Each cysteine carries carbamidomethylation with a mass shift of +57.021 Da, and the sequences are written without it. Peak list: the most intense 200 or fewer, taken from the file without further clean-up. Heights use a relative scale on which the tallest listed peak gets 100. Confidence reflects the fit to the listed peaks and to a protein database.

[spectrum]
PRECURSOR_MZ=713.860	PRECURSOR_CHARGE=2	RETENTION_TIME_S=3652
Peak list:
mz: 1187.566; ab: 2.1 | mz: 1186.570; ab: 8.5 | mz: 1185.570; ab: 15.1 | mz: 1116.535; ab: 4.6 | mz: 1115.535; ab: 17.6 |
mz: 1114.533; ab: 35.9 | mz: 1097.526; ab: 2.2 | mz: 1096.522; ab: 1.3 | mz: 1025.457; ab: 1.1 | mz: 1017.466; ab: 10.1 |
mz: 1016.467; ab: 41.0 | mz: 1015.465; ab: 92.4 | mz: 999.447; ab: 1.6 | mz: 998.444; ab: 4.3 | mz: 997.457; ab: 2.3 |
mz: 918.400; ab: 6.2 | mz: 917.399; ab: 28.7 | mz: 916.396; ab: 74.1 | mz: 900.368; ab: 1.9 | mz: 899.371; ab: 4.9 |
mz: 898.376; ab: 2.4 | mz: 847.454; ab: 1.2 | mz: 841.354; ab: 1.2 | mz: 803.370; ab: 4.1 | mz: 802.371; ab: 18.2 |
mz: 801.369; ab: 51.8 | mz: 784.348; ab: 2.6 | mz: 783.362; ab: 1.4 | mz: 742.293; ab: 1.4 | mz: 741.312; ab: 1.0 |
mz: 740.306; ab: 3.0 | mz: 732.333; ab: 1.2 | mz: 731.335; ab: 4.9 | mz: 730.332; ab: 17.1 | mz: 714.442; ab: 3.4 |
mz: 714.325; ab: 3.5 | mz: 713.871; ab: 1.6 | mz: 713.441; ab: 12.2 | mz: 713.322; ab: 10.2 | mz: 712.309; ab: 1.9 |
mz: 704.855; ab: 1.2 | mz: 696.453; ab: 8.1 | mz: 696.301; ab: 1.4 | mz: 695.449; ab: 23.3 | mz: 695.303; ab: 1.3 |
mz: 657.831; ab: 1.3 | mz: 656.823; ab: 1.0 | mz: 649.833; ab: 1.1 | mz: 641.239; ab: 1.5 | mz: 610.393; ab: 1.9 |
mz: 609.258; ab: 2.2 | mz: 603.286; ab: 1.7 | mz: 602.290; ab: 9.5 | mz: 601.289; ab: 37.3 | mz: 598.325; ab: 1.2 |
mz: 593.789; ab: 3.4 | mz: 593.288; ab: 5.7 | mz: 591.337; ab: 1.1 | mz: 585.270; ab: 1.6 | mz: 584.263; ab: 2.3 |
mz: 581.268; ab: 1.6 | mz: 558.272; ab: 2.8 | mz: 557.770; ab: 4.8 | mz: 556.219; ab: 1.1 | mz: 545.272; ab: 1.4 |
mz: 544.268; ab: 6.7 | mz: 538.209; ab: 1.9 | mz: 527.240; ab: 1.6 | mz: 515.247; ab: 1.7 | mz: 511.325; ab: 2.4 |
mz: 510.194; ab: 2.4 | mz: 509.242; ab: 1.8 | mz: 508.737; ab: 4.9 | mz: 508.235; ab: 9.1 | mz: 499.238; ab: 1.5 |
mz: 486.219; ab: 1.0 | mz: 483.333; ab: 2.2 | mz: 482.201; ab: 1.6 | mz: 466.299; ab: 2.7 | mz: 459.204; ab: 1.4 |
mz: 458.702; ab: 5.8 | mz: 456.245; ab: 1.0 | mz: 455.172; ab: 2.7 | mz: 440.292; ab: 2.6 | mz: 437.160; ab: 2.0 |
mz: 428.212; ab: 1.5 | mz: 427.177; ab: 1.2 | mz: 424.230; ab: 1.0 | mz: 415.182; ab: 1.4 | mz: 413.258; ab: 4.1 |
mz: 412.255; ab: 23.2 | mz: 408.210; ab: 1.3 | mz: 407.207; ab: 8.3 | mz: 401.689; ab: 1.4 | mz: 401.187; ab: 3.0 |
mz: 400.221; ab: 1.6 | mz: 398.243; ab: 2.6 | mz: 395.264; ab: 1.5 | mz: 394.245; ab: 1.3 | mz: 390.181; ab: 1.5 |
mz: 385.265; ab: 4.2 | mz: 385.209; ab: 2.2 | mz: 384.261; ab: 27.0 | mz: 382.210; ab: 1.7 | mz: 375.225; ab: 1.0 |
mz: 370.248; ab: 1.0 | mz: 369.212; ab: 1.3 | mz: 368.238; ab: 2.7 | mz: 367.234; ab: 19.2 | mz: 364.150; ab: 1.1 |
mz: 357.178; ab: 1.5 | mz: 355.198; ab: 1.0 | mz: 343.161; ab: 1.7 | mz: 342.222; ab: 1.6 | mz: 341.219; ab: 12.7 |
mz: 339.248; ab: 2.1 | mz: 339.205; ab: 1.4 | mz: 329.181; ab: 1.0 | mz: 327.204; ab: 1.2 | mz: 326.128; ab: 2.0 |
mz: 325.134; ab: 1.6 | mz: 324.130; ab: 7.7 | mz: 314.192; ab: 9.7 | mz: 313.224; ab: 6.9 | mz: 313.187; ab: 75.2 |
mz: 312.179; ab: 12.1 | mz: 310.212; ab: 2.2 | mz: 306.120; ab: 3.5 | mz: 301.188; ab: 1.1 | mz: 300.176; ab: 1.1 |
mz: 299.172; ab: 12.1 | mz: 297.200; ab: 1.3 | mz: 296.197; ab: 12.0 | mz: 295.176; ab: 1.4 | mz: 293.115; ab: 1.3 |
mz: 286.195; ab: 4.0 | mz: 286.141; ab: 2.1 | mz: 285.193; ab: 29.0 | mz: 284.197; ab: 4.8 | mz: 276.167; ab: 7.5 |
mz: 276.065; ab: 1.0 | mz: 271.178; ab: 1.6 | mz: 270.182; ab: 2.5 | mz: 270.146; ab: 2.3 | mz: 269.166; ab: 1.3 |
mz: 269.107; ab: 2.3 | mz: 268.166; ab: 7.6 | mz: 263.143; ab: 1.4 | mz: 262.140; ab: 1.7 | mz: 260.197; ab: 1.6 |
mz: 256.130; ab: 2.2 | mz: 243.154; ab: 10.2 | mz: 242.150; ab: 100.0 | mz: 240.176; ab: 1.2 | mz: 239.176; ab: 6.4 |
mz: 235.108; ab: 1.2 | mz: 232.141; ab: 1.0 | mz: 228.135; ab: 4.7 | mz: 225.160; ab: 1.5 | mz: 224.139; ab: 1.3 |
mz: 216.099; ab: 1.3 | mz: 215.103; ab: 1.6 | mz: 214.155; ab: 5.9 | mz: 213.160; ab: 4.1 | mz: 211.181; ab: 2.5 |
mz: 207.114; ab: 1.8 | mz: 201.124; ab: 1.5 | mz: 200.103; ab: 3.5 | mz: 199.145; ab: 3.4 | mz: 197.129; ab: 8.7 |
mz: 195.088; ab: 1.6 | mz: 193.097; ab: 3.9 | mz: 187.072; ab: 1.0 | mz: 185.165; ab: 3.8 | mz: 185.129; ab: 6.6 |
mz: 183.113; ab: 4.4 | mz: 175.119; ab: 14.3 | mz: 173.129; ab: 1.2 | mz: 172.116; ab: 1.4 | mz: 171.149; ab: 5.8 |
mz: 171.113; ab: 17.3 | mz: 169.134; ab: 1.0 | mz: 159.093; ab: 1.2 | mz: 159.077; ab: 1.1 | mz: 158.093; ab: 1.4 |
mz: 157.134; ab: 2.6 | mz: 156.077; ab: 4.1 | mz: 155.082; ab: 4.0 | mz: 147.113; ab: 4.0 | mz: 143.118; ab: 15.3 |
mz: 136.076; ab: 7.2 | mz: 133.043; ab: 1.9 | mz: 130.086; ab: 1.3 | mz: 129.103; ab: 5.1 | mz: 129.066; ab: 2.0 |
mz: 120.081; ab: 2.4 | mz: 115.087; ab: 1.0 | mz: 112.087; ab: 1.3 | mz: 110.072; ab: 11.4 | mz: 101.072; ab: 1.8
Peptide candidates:
1. AGLAVVDAEGHMTR - 99%
Modifications: none | Share of listed intensity explained: 76% | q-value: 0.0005 | Stretches of unproven order: A1-G2
Fragment ions: 101.072 is a2; 110.072 is immonium H; 112.087 is immonium R-NH3; 129.066 is b2; 143.118 is internal-GL-CO; 157.134 is internal-LA-CO; 158.093 is y1-NH3; 159.077 is internal-DA-CO; 171.113 is internal-GL; 171.149 is internal-VV-CO; 172.116 is internal-GL iso1; 175.119 is y1; 185.129 is internal-LA; 187.072 is internal-DA; 195.088 is internal-GH; 199.145 is internal-VV; 214.155 is a3; 215.103 is internal-VD; 224.139 is b3-H2O; 242.150 is b3; 243.154 is b3 iso1; 269.107 is internal-HM; 270.182 is internal-AVV; 276.167 is y2; 284.197 is internal-LAV; 285.193 is a4; 286.141 is internal-VDA; 286.195 is a4 iso1; 295.176 is b4-H2O; 306.120 is internal-EGH-H2O; 313.187 is b4; 314.192 is b4 iso1; 324.130 is internal-EGH; 325.134 is internal-EGH iso1; 326.128 is internal-GHM; 341.219 is internal-GLAV; 342.222 is internal-GLAV iso1; 384.261 is a5; 385.209 is internal-AVVD; 385.265 is a5 iso1; 390.181 is y3-NH3; 394.245 is b5-H2O; 401.187 is y7++; 401.689 is y7++ iso1; 407.207 is y3; 408.210 is y3 iso1; 412.255 is b5; 413.258 is b5 iso1; 415.182 is internal-VDAE; 427.177 is internal-GHMT; 455.172 is internal-EGHM; 458.702 is y8++; 459.204 is y8++ iso1; 483.333 is a6; 508.235 is y9++; 508.737 is y9++ iso1; 509.242 is y9++ iso2; 511.325 is b6; 527.240 is y4-NH3; 544.268 is y4; 545.272 is y4 iso1; 557.770 is y10++; 558.272 is y10++ iso1; 584.263 is y5-NH3; 585.270 is y5-NH3 iso1; 593.288 is y11++; 593.789 is y11++ iso1; 601.289 is y5; 602.290 is y5 iso1; 649.833 is y12++; 704.855 is prec-H2O++; 730.332 is y6; 731.335 is y6 iso1; 732.333 is y6 iso2; 783.362 is y7-H2O; 784.348 is y7-NH3; 801.369 is y7; 802.371 is y7 iso1; 803.370 is y7 iso2; 899.371 is y8-NH3; 900.368 is y8-NH3 iso1; 916.396 is y8; 917.399 is y8 iso1; 918.400 is y8 iso2; 997.457 is y9-H2O; 998.444 is y9-NH3; 999.447 is y9-NH3 iso1; 1015.465 is y9; 1016.467 is y9 iso1; 1017.466 is y9 iso2; 1096.522 is y10-H2O; 1114.533 is y10; 1115.535 is y10 iso1; 1116.535 is y10 iso2; 1185.570 is y11; 1186.570 is y11 iso1; 1187.566 is y11 iso2

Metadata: The sample was digested using trypsin. MS2 spectra: HCD, acquired on Q Exactive HF.